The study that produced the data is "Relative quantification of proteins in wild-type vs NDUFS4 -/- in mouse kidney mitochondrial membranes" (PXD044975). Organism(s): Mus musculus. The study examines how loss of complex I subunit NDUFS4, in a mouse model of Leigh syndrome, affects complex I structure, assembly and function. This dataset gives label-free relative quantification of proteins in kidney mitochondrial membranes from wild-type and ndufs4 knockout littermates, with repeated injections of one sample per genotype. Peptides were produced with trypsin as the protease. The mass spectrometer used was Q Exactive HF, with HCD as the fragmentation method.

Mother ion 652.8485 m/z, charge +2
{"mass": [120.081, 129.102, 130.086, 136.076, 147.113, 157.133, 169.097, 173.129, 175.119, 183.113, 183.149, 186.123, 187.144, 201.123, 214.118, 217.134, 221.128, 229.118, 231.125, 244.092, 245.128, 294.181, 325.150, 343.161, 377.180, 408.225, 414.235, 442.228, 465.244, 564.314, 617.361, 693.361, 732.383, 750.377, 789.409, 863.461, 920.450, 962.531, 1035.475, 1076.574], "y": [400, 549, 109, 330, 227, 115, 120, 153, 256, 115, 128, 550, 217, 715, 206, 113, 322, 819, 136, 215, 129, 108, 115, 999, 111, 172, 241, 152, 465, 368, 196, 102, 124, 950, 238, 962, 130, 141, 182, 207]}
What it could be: {"VENVLGEVGGGFK": "near certain, 99%"}
Bonds covered: 10 of 12
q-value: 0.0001
Protein: Complex I assembly factor ACAD9, mitochondrial (Acad9, Q8JZN5)
Position in protein: 286-298
Precursor neutral mass: 1303.682 Da
Cleavage: one end was not made by the enzyme
Assigned peaks: y(1) = 147.113; y(2) = 294.181; y(4) = 408.225; y(5) = 465.244; y(6) = 564.314; y(7) = 693.361; y(8) = 750.377; y(9) = 863.461; y(10) = 962.531; y(11) = 1076.574; b(2) = 229.118; b(3) = 343.161; b(4) = 442.228; y(1)-H2O = 129.102; y(1)-NH3 = 130.086; b(3)-H2O = 325.150; a(2) = 201.123; a(4) = 414.235; int NV-CO = 186.123; int NV = 214.118; int EN = 244.092; immonium F = 120.081